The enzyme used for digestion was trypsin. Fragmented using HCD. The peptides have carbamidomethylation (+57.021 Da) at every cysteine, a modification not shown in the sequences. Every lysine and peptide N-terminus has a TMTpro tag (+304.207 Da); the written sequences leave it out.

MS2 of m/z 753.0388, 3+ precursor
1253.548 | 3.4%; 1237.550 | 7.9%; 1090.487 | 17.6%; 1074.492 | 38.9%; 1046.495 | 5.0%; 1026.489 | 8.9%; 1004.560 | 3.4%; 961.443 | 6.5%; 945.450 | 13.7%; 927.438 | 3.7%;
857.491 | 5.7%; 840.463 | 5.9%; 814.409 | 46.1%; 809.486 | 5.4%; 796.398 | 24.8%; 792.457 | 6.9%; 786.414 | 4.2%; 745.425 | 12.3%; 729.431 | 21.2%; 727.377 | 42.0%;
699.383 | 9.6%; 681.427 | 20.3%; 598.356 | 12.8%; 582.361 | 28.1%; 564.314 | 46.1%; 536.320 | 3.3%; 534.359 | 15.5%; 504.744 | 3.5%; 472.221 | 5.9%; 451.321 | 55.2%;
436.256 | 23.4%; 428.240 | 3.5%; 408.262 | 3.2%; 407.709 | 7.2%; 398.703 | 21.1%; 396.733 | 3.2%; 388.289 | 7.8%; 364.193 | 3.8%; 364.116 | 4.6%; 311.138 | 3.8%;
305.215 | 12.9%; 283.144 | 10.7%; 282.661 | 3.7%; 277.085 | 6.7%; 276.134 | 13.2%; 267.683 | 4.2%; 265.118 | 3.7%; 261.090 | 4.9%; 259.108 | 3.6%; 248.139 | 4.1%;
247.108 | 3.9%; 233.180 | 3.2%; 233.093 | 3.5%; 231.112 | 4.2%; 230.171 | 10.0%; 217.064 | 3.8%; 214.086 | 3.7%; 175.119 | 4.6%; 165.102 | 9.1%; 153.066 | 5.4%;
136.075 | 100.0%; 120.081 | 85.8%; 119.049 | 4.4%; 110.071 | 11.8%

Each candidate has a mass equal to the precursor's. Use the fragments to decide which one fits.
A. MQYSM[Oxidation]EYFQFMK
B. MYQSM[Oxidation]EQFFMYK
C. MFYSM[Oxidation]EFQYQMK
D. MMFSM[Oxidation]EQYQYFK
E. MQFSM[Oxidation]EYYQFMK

Candidate A. Match counts for b and y ions: 12 for A, 7 for B, 3 for C, 2 for D and 9 for E.

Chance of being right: 99%
Fragment annotation:
451.321	y(1)
582.361	y(2)
729.431	y(3)
857.491	y(4)
1004.560	y(5)
436.256	b(1)
564.314	b(2)
727.377	b(3)
814.409	b(4)
961.443	b(5)
1090.487	b(6)
1253.548	b(7)
840.463	y(4)-NH3
796.398	b(4)-H2O
1026.489	b(6)-CH4SO
408.262	a(1)
536.320	a(2)
699.383	a(3)
786.414	a(4)
248.139	internal FQ-CO
276.134	internal FQ
277.085	internal M[Oxidation]E
283.144	internal YF-CO
311.138	internal YF
364.116	internal SM[Oxidation]E
120.081	Imm-F
136.075	Imm-Y
305.215	whole tag